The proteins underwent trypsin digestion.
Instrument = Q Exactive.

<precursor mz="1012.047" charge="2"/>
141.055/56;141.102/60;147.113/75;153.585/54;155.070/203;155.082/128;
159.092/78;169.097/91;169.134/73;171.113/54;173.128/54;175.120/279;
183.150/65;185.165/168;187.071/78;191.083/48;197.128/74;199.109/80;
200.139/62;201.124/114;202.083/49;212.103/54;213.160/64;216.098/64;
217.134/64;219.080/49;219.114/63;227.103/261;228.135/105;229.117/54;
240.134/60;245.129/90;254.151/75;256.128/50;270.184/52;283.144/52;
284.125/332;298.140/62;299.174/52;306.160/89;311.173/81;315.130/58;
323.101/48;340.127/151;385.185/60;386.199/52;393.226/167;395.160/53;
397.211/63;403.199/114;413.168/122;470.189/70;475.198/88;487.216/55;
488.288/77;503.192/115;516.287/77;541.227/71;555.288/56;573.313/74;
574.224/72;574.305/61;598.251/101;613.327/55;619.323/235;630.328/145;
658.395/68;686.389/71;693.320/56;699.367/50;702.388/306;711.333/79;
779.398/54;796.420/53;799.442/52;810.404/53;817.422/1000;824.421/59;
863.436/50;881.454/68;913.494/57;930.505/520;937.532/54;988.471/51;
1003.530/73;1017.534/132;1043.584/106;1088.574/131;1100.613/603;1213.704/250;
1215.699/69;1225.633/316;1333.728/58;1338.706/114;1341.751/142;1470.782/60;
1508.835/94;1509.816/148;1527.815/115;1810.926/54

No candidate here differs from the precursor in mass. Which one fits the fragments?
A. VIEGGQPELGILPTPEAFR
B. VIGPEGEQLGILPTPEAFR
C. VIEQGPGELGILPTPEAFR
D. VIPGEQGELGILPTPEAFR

Final answer: B, VIGPEGEQLGILPTPEAFR. Matched ions (b and y): 11 for A, 15 for B, 11 for C and 12 for D.

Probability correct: 99%
Ion assignments: 175.120 [y1], 185.165 [a2], 213.160 [b2], 270.184 [b3], 284.125 [internal GPE], 298.140 [internal PEA], 299.174 [internal QLG], 315.130 [internal GEQ], 393.226 [y3], 397.211 [internal IGPE], 413.168 [internal PEGE], 541.227 [internal PEGEQ], 619.323 [y5], 810.404 [b8], 817.422 [y7], 913.494 [y8-NH3], 930.505 [y8], 1003.530 [parent-NH3++], 1043.584 [y9], 1100.613 [y10], 1213.704 [y11], 1341.751 [y12], 1470.782 [y13], 1509.816 [y14-H2O], 1527.815 [y14], 1810.926 [y17]